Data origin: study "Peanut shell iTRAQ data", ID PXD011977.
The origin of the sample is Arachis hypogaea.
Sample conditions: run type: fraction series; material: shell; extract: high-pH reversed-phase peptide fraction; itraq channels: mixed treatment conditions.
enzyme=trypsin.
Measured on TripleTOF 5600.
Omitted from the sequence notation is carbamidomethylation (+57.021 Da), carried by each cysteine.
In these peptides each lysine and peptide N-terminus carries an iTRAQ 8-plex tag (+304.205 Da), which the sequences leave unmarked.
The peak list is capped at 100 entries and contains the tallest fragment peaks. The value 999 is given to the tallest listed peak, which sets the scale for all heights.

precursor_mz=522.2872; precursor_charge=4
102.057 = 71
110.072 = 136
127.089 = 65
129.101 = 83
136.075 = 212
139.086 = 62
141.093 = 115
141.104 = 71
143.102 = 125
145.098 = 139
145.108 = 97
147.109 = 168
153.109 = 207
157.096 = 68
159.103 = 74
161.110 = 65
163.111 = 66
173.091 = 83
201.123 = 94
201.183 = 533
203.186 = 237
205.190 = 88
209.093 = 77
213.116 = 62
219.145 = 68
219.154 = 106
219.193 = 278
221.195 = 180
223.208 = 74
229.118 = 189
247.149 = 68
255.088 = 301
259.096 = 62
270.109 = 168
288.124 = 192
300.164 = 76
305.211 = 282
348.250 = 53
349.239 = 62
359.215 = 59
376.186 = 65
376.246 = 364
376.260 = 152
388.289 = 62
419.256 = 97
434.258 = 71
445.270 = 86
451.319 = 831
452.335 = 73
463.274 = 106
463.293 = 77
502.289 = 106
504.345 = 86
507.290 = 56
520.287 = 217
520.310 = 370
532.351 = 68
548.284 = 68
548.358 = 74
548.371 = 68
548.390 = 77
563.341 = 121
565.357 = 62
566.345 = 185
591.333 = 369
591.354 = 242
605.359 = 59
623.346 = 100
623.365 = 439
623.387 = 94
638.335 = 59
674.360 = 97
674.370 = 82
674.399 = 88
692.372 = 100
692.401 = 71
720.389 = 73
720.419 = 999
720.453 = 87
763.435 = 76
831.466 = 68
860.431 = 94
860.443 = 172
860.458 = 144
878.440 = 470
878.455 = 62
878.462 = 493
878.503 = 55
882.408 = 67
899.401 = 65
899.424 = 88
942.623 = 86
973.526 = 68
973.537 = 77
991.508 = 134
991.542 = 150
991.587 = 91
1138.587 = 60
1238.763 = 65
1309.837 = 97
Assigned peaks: 102.057 E immonium, 270.109 internal PGD, 305.211 cleaved tag, 348.250 a1, 376.186 internal DLF, 376.246 b1, 445.270 b2-H2O, 451.319 y1, 463.274 b2, 502.289 b3-H2O, 520.310 b3, 563.341 a4, 566.345 y2, 591.333 b4, 605.359 y3-H2O, 623.365 y3, 674.370 b5-H2O, 692.401 b5, 720.419 y4, 763.435 b6, 831.466 y5-H2O, 860.443 b7-H2O, 878.455 b7, 973.526 b8-H2O, 991.542 b8, 1138.587 b9
Best match: ASGATADLFVEPGDK
Confidence in the match: secure
Elemental formula: C78[13C]14H148N22[15N]2O30; Calculated monoisotopic mass: 2085.1204 Da; Explained intensity: 38%; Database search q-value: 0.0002